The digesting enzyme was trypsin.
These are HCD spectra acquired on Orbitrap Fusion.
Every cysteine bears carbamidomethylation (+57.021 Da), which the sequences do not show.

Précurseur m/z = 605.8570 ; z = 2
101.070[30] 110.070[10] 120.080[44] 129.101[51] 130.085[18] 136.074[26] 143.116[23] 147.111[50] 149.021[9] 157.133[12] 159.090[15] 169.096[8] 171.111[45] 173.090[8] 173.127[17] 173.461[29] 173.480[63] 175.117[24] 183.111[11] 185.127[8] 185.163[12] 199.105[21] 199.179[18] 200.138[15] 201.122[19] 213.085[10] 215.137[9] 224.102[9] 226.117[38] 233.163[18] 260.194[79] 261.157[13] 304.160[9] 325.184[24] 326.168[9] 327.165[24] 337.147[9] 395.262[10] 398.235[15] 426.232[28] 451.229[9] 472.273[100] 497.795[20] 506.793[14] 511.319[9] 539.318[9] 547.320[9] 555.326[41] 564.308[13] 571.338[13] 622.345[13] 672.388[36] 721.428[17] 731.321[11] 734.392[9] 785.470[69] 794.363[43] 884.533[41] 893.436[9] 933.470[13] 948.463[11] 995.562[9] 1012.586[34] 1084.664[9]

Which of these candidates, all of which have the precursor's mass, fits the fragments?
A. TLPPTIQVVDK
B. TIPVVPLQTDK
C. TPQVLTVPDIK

C: TPQVLTVPDIK. b and y ions matched in the spectrum: 3 for A, 3 for B and 13 for C.

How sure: near certain
Assignments:
147.111,y1
260.194,y2
472.273,y4
571.338,y5
672.388,y6
785.470,y7
884.533,y8
1012.586,y9
555.326,y10 2+
199.105,b2
327.165,b3
426.232,b4
539.318,b5
129.101,y1-H2O
130.085,y1-NH3
995.562,y9-NH3
497.795,y9-H2O 2+
622.345,b6-H2O
721.428,b7-H2O
171.111,a2
398.235,a4
511.319,a5
173.127,int(TV-CO)
183.111,int(TV-H2O)
201.122,int(TV)
213.085,int(PD)
215.137,int(LT)
226.117,int(PQ)
325.184,int(PQV)
326.168,int(PDI)
101.070,imm Q